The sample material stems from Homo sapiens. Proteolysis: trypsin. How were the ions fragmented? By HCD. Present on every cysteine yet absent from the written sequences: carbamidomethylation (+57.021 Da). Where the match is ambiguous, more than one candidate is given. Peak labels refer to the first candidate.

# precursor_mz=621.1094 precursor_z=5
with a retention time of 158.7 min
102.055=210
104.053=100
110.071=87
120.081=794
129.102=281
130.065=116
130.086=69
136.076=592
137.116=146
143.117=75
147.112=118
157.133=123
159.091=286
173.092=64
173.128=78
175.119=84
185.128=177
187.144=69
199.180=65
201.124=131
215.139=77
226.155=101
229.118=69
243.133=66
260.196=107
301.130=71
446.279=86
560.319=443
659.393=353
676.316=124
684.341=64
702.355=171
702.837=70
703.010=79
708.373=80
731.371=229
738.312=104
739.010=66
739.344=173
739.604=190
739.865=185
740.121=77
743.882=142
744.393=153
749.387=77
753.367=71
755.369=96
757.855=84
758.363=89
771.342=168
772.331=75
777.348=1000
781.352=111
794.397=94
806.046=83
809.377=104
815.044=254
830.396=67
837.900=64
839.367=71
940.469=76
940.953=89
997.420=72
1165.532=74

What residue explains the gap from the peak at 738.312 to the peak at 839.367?
The two peaks differ by 101.055; this matches threonine (T), residue mass 101.048.

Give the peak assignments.
b21 3+ at 777.348, immonium F at 120.081, immonium Y at 136.076, y4 at 560.319, y5 at 659.393, immonium W at 159.091, y1-H2O at 129.102, b22 3+ at 815.044, y19 3+ at 731.371, immonium E at 102.055, y18 3+ at 702.355, y13 2+ at 743.882, int DI-CO at 201.124, b12 2+ at 676.316, y1 at 147.112, y2 at 260.196, b6 at 738.312, int PK at 226.155, y14 2+ at 794.397, b13 2+ isotope at 758.363, y3 at 446.279, b13 2+ at 757.855, y12 2+ at 708.373, y16 2+ at 940.469, b21 2+ at 1165.532, b9 at 997.420, int NW at 301.130, b7 at 839.367, int DI at 229.118, y1-NH3 at 130.086, b20 3+ at 739.010, int TA at 173.092

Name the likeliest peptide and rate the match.
FFRN[+0.9840]GDTASPKEYTAGREADDIVNWLK, probability 99%

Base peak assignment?
The ion b21 3+ gives the peak at m/z 777.348; it corresponds to the first 21 residues (FFRNGDTASPKEYTAGREADD), charge 3+.

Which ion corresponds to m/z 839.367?
The annotation at m/z 839.367 is b7, which stands for the first 7 residues (FFRNGDT), charge 1+.

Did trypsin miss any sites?
3, located after R3, K11 and R17.

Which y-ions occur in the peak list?
y1, y2, y3, y4, y5, y12, y13, y14, y16, y18 and y19.